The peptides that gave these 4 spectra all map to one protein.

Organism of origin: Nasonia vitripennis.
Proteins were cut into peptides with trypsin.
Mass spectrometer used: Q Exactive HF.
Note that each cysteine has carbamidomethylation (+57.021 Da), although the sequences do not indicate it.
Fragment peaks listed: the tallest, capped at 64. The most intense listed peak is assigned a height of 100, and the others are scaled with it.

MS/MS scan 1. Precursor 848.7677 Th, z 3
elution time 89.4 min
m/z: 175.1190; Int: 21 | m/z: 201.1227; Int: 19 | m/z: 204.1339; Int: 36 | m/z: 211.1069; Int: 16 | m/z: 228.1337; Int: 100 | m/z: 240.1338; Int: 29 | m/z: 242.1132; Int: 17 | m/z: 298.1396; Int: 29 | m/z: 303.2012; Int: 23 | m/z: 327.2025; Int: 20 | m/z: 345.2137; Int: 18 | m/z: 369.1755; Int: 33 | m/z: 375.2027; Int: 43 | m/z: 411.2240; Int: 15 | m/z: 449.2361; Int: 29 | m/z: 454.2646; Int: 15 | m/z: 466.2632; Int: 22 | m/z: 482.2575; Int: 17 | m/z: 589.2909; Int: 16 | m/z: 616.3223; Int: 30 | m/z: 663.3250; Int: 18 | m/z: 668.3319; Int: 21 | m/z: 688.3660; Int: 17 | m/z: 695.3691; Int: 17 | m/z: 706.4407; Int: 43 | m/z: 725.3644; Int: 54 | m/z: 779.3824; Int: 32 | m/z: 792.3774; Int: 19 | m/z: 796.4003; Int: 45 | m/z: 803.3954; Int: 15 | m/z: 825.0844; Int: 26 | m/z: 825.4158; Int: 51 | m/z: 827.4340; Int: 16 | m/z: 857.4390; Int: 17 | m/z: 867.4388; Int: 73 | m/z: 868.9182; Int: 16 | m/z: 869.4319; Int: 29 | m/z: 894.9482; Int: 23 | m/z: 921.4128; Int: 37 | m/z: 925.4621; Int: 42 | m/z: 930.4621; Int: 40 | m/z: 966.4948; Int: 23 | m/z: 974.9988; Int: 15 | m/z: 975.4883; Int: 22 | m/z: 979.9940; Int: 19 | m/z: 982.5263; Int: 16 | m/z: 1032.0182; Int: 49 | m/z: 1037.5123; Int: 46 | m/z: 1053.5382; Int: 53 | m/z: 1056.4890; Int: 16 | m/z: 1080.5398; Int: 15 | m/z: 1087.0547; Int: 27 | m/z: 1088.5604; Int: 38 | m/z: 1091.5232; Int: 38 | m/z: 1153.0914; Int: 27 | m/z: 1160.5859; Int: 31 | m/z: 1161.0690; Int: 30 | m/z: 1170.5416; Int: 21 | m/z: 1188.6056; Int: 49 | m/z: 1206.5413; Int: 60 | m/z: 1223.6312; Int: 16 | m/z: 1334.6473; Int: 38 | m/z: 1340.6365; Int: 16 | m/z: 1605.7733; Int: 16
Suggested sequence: APAELNVLMSAIKDGIEEVDNSTK
Certainty: 99%
Peak identities:
m/z: 175.1190; Int: 21 (unassigned) | m/z: 201.1227; Int: 19 (unassigned) | m/z: 204.1339; Int: 36 (unassigned) | m/z: 211.1069; Int: 16 (unassigned) | m/z: 228.1337; Int: 100 (unassigned) | m/z: 240.1338; Int: 29 (b3) | m/z: 242.1132; Int: 17 (unassigned) | m/z: 298.1396; Int: 29 (internal PAE) | m/z: 303.2012; Int: 23 (unassigned) | m/z: 327.2025; Int: 20 (internal LNV) | m/z: 345.2137; Int: 18 (unassigned) | m/z: 369.1755; Int: 33 (b4) | m/z: 375.2027; Int: 43 (unassigned) | m/z: 411.2240; Int: 15 (internal PAEL) | m/z: 449.2361; Int: 29 (y4) | m/z: 454.2646; Int: 15 (a5) | m/z: 466.2632; Int: 22 (unassigned) | m/z: 482.2575; Int: 17 (b5) | m/z: 589.2909; Int: 16 (unassigned) | m/z: 616.3223; Int: 30 (unassigned) | m/z: 663.3250; Int: 18 (y6) | m/z: 668.3319; Int: 21 (unassigned) | m/z: 688.3660; Int: 17 (unassigned) | m/z: 695.3691; Int: 17 (b7) | m/z: 706.4407; Int: 43 (unassigned) | m/z: 725.3644; Int: 54 (unassigned) | m/z: 779.3824; Int: 32 (unassigned) | m/z: 792.3774; Int: 19 (y7) | m/z: 796.4003; Int: 45 (unassigned) | m/z: 803.3954; Int: 15 (y15++) | m/z: 825.0844; Int: 26 (y23+++) | m/z: 825.4158; Int: 51 (y23+++ isotope) | m/z: 827.4340; Int: 16 (unassigned) | m/z: 857.4390; Int: 17 (unassigned) | m/z: 867.4388; Int: 73 (unassigned) | m/z: 868.9182; Int: 16 (y16++) | m/z: 869.4319; Int: 29 (unassigned) | m/z: 894.9482; Int: 23 (unassigned) | m/z: 921.4128; Int: 37 (y8) | m/z: 925.4621; Int: 42 (y17++) | m/z: 930.4621; Int: 40 (unassigned) | m/z: 966.4948; Int: 23 (y18-NH3++) | m/z: 974.9988; Int: 15 (y18++) | m/z: 975.4883; Int: 22 (unassigned) | m/z: 979.9940; Int: 19 (unassigned) | m/z: 982.5263; Int: 16 (unassigned) | m/z: 1032.0182; Int: 49 (y19++) | m/z: 1037.5123; Int: 46 (unassigned) | m/z: 1053.5382; Int: 53 (unassigned) | m/z: 1056.4890; Int: 16 (unassigned) | m/z: 1080.5398; Int: 15 (b11-NH3) | m/z: 1087.0547; Int: 27 (unassigned) | m/z: 1088.5604; Int: 38 (y20++) | m/z: 1091.5232; Int: 38 (y10) | m/z: 1153.0914; Int: 27 (y21++) | m/z: 1160.5859; Int: 31 (unassigned) | m/z: 1161.0690; Int: 30 (unassigned) | m/z: 1170.5416; Int: 21 (unassigned) | m/z: 1188.6056; Int: 49 (y22++) | m/z: 1206.5413; Int: 60 (y11) | m/z: 1223.6312; Int: 16 (unassigned) | m/z: 1334.6473; Int: 38 (y12) | m/z: 1340.6365; Int: 16 (unassigned) | m/z: 1605.7733; Int: 16 (y15)

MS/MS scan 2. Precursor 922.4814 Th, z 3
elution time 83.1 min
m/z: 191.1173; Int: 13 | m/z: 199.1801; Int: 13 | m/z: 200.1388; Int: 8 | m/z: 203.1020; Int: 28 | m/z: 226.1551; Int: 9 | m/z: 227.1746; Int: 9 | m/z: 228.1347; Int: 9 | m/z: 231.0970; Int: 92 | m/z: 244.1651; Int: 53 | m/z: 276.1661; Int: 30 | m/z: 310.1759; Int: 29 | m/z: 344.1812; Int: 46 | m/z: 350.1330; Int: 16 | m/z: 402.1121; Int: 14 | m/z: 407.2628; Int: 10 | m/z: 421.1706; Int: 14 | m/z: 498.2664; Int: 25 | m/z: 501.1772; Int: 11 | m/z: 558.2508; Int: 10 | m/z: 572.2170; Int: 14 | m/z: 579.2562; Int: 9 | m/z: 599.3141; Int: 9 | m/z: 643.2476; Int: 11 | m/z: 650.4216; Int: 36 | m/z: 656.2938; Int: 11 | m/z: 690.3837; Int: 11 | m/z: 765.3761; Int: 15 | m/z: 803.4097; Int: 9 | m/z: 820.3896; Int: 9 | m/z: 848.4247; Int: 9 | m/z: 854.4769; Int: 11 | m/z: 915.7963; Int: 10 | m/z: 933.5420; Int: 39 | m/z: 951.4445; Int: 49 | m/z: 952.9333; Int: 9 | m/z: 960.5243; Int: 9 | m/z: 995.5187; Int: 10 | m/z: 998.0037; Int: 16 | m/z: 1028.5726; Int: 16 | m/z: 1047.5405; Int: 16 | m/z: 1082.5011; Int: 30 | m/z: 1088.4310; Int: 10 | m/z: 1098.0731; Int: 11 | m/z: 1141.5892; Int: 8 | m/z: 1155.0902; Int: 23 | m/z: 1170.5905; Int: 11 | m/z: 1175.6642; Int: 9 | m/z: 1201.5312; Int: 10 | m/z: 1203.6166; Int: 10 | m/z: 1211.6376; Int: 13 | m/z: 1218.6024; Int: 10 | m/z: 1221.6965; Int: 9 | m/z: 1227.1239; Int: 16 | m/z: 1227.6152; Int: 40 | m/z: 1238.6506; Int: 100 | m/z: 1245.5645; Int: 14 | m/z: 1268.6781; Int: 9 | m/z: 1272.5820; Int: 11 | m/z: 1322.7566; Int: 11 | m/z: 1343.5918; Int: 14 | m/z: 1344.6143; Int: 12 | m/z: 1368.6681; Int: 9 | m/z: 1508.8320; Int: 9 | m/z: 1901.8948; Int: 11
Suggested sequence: TEILNTVNWDAWFNKPGEPPVIPK
Certainty: 99%
Peak identities:
m/z: 191.1173; Int: 13 (unassigned) | m/z: 199.1801; Int: 13 (unassigned) | m/z: 200.1388; Int: 8 (unassigned) | m/z: 203.1020; Int: 28 (a2) | m/z: 226.1551; Int: 9 (y2-H2O) | m/z: 227.1746; Int: 9 (unassigned) | m/z: 228.1347; Int: 9 (unassigned) | m/z: 231.0970; Int: 92 (b2) | m/z: 244.1651; Int: 53 (y2) | m/z: 276.1661; Int: 30 (unassigned) | m/z: 310.1759; Int: 29 (unassigned) | m/z: 344.1812; Int: 46 (b3) | m/z: 350.1330; Int: 16 (unassigned) | m/z: 402.1121; Int: 14 (unassigned) | m/z: 407.2628; Int: 10 (internal PPVI) | m/z: 421.1706; Int: 14 (unassigned) | m/z: 498.2664; Int: 25 (unassigned) | m/z: 501.1772; Int: 11 (unassigned) | m/z: 558.2508; Int: 10 (unassigned) | m/z: 572.2170; Int: 14 (unassigned) | m/z: 579.2562; Int: 9 (unassigned) | m/z: 599.3141; Int: 9 (unassigned) | m/z: 643.2476; Int: 11 (unassigned) | m/z: 650.4216; Int: 36 (y6) | m/z: 656.2938; Int: 11 (unassigned) | m/z: 690.3837; Int: 11 (unassigned) | m/z: 765.3761; Int: 15 (unassigned) | m/z: 803.4097; Int: 9 (unassigned) | m/z: 820.3896; Int: 9 (unassigned) | m/z: 848.4247; Int: 9 (unassigned) | m/z: 854.4769; Int: 11 (unassigned) | m/z: 915.7963; Int: 10 (unassigned) | m/z: 933.5420; Int: 39 (y9) | m/z: 951.4445; Int: 49 (unassigned) | m/z: 952.9333; Int: 9 (unassigned) | m/z: 960.5243; Int: 9 (unassigned) | m/z: 995.5187; Int: 10 (unassigned) | m/z: 998.0037; Int: 16 (y17++) | m/z: 1028.5726; Int: 16 (unassigned) | m/z: 1047.5405; Int: 16 (y18++) | m/z: 1082.5011; Int: 30 (unassigned) | m/z: 1088.4310; Int: 10 (unassigned) | m/z: 1098.0731; Int: 11 (y19++) | m/z: 1141.5892; Int: 8 (unassigned) | m/z: 1155.0902; Int: 23 (y20++) | m/z: 1170.5905; Int: 11 (unassigned) | m/z: 1175.6642; Int: 9 (y11) | m/z: 1201.5312; Int: 10 (unassigned) | m/z: 1203.6166; Int: 10 (unassigned) | m/z: 1211.6376; Int: 13 (y21++) | m/z: 1218.6024; Int: 10 (unassigned) | m/z: 1221.6965; Int: 9 (unassigned) | m/z: 1227.1239; Int: 16 (unassigned) | m/z: 1227.6152; Int: 40 (unassigned) | m/z: 1238.6506; Int: 100 (unassigned) | m/z: 1245.5645; Int: 14 (unassigned) | m/z: 1268.6781; Int: 9 (unassigned) | m/z: 1272.5820; Int: 11 (unassigned) | m/z: 1322.7566; Int: 11 (y12) | m/z: 1343.5918; Int: 14 (unassigned) | m/z: 1344.6143; Int: 12 (unassigned) | m/z: 1368.6681; Int: 9 (unassigned) | m/z: 1508.8320; Int: 9 (y13) | m/z: 1901.8948; Int: 11 (unassigned)

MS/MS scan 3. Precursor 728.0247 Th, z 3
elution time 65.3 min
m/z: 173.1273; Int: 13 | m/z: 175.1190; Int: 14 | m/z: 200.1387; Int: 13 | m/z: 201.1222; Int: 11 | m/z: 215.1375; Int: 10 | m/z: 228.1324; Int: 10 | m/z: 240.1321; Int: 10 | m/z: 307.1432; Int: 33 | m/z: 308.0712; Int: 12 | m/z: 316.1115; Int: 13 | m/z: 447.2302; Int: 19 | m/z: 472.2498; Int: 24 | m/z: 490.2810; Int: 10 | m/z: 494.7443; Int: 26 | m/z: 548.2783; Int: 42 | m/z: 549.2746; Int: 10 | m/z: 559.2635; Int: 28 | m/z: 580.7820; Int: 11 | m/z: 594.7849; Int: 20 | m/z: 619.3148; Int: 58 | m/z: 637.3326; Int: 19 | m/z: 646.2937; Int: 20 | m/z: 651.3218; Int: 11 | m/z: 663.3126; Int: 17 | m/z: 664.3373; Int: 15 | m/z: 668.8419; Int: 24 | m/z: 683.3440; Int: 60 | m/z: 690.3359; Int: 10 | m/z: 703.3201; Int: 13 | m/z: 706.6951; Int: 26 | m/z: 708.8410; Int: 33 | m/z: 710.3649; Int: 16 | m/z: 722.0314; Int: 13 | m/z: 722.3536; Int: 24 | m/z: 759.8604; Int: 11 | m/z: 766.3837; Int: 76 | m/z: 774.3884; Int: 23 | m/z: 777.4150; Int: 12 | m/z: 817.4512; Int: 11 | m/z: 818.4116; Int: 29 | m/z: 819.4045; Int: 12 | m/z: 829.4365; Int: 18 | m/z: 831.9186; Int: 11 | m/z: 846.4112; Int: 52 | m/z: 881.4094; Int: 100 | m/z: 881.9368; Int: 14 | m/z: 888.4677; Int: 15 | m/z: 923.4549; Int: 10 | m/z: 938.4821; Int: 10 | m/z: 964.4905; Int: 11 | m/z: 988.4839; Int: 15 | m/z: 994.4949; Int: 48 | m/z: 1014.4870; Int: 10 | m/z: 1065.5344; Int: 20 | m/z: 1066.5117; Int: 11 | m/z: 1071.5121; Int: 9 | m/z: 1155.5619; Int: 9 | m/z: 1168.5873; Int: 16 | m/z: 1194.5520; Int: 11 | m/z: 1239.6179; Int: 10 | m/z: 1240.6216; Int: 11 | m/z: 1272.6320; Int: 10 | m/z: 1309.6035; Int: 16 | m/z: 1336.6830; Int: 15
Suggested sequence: SRWESKVDEALDFATSQGR
Certainty: 99%
Peak identities:
m/z: 173.1273; Int: 13 (unassigned) | m/z: 175.1190; Int: 14 (y1) | m/z: 200.1387; Int: 13 (unassigned) | m/z: 201.1222; Int: 11 (unassigned) | m/z: 215.1375; Int: 10 (unassigned) | m/z: 228.1324; Int: 10 (unassigned) | m/z: 240.1321; Int: 10 (unassigned) | m/z: 307.1432; Int: 33 (unassigned) | m/z: 308.0712; Int: 12 (unassigned) | m/z: 316.1115; Int: 13 (internal DEA) | m/z: 447.2302; Int: 19 (y4) | m/z: 472.2498; Int: 24 (unassigned) | m/z: 490.2810; Int: 10 (unassigned) | m/z: 494.7443; Int: 26 (b8++) | m/z: 548.2783; Int: 42 (y5) | m/z: 549.2746; Int: 10 (unassigned) | m/z: 559.2635; Int: 28 (b4) | m/z: 580.7820; Int: 11 (unassigned) | m/z: 594.7849; Int: 20 (b10++) | m/z: 619.3148; Int: 58 (y6) | m/z: 637.3326; Int: 19 (unassigned) | m/z: 646.2937; Int: 20 (b5) | m/z: 651.3218; Int: 11 (b11++) | m/z: 663.3126; Int: 17 (unassigned) | m/z: 664.3373; Int: 15 (unassigned) | m/z: 668.8419; Int: 24 (unassigned) | m/z: 683.3440; Int: 60 (unassigned) | m/z: 690.3359; Int: 10 (unassigned) | m/z: 703.3201; Int: 13 (unassigned) | m/z: 706.6951; Int: 26 (unassigned) | m/z: 708.8410; Int: 33 (b12++) | m/z: 710.3649; Int: 16 (unassigned) | m/z: 722.0314; Int: 13 (unassigned) | m/z: 722.3536; Int: 24 (unassigned) | m/z: 759.8604; Int: 11 (unassigned) | m/z: 766.3837; Int: 76 (y7) | m/z: 774.3884; Int: 23 (b6) | m/z: 777.4150; Int: 12 (unassigned) | m/z: 817.4512; Int: 11 (unassigned) | m/z: 818.4116; Int: 29 (unassigned) | m/z: 819.4045; Int: 12 (unassigned) | m/z: 829.4365; Int: 18 (unassigned) | m/z: 831.9186; Int: 11 (unassigned) | m/z: 846.4112; Int: 52 (unassigned) | m/z: 881.4094; Int: 100 (y8) | m/z: 881.9368; Int: 14 (unassigned) | m/z: 888.4677; Int: 15 (unassigned) | m/z: 923.4549; Int: 10 (unassigned) | m/z: 938.4821; Int: 10 (unassigned) | m/z: 964.4905; Int: 11 (unassigned) | m/z: 988.4839; Int: 15 (b8) | m/z: 994.4949; Int: 48 (y9) | m/z: 1014.4870; Int: 10 (unassigned) | m/z: 1065.5344; Int: 20 (y10) | m/z: 1066.5117; Int: 11 (unassigned) | m/z: 1071.5121; Int: 9 (unassigned) | m/z: 1155.5619; Int: 9 (unassigned) | m/z: 1168.5873; Int: 16 (unassigned) | m/z: 1194.5520; Int: 11 (unassigned) | m/z: 1239.6179; Int: 10 (unassigned) | m/z: 1240.6216; Int: 11 (unassigned) | m/z: 1272.6320; Int: 10 (unassigned) | m/z: 1309.6035; Int: 16 (y12) | m/z: 1336.6830; Int: 15 (unassigned)

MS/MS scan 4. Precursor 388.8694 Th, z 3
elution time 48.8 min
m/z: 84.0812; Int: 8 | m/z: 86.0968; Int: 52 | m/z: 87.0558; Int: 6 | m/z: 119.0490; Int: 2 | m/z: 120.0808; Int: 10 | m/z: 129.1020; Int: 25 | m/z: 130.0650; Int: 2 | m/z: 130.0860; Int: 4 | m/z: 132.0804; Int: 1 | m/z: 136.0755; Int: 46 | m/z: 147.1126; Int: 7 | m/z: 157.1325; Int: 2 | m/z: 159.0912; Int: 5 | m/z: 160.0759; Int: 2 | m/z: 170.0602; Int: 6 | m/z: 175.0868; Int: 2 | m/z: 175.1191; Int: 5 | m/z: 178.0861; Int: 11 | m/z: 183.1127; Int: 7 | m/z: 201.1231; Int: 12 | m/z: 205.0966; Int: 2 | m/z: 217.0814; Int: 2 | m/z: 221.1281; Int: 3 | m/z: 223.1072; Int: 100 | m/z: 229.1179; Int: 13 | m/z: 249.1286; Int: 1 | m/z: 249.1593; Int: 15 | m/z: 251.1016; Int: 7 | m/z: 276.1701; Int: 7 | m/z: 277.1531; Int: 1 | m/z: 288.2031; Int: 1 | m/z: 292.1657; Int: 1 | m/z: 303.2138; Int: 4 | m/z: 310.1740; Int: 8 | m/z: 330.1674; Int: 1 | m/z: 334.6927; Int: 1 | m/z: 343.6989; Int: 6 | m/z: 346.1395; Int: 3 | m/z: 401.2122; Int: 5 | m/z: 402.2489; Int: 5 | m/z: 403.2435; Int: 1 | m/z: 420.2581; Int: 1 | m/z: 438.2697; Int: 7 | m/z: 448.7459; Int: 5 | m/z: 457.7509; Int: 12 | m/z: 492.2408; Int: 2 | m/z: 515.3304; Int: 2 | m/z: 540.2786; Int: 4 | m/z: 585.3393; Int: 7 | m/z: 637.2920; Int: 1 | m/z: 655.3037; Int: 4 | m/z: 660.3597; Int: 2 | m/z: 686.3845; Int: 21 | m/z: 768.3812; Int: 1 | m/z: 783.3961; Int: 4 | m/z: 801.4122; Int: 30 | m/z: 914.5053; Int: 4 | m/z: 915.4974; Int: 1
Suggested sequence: SYLDTFKYK
Certainty: 99%
Peak identities:
m/z: 84.0812; Int: 8 (immonium K-NH3) | m/z: 86.0968; Int: 52 (immonium L/I) | m/z: 87.0558; Int: 6 (unassigned) | m/z: 119.0490; Int: 2 (unassigned) | m/z: 120.0808; Int: 10 (immonium F) | m/z: 129.1020; Int: 25 (y1-H2O) | m/z: 130.0650; Int: 2 (unassigned) | m/z: 130.0860; Int: 4 (y1-NH3) | m/z: 132.0804; Int: 1 (unassigned) | m/z: 136.0755; Int: 46 (immonium Y) | m/z: 147.1126; Int: 7 (y1) | m/z: 157.1325; Int: 2 (unassigned) | m/z: 159.0912; Int: 5 (unassigned) | m/z: 160.0759; Int: 2 (unassigned) | m/z: 170.0602; Int: 6 (unassigned) | m/z: 175.0868; Int: 2 (unassigned) | m/z: 175.1191; Int: 5 (unassigned) | m/z: 178.0861; Int: 11 (unassigned) | m/z: 183.1127; Int: 7 (unassigned) | m/z: 201.1231; Int: 12 (internal LD-CO) | m/z: 205.0966; Int: 2 (unassigned) | m/z: 217.0814; Int: 2 (internal DT) | m/z: 221.1281; Int: 3 (unassigned) | m/z: 223.1072; Int: 100 (a2) | m/z: 229.1179; Int: 13 (internal LD) | m/z: 249.1286; Int: 1 (unassigned) | m/z: 249.1593; Int: 15 (internal YL-CO) | m/z: 251.1016; Int: 7 (b2) | m/z: 276.1701; Int: 7 (internal FK) | m/z: 277.1531; Int: 1 (internal YL) | m/z: 288.2031; Int: 1 (unassigned) | m/z: 292.1657; Int: 1 (y2-H2O) | m/z: 303.2138; Int: 4 (unassigned) | m/z: 310.1740; Int: 8 (y2) | m/z: 330.1674; Int: 1 (internal LDT) | m/z: 334.6927; Int: 1 (y5-H2O++) | m/z: 343.6989; Int: 6 (y5++) | m/z: 346.1395; Int: 3 (unassigned) | m/z: 401.2122; Int: 5 (y6++) | m/z: 402.2489; Int: 5 (unassigned) | m/z: 403.2435; Int: 1 (unassigned) | m/z: 420.2581; Int: 1 (y3-H2O) | m/z: 438.2697; Int: 7 (y3) | m/z: 448.7459; Int: 5 (y7-H2O++) | m/z: 457.7509; Int: 12 (y7++) | m/z: 492.2408; Int: 2 (internal DTFK) | m/z: 515.3304; Int: 2 (unassigned) | m/z: 540.2786; Int: 4 (internal TFKY) | m/z: 585.3393; Int: 7 (y4) | m/z: 637.2920; Int: 1 (unassigned) | m/z: 655.3037; Int: 4 (unassigned) | m/z: 660.3597; Int: 2 (unassigned) | m/z: 686.3845; Int: 21 (y5) | m/z: 768.3812; Int: 1 (unassigned) | m/z: 783.3961; Int: 4 (y6-H2O) | m/z: 801.4122; Int: 30 (y6) | m/z: 914.5053; Int: 4 (y7) | m/z: 915.4974; Int: 1 (unassigned)

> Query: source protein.
Leukotriene A(4) hydrolase (A0A7M7G9D0).

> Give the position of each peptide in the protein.
APAELNVLMSAIKDGIEEVDNSTK (205-228), SYLDTFKYK (450-458), TEILNTVNWDAWFNKPGEPPVIPK (477-500), SRWESKVDEALDFATSQGR (585-603).

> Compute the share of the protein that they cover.
12% of the sequence (76 out of 656 residues).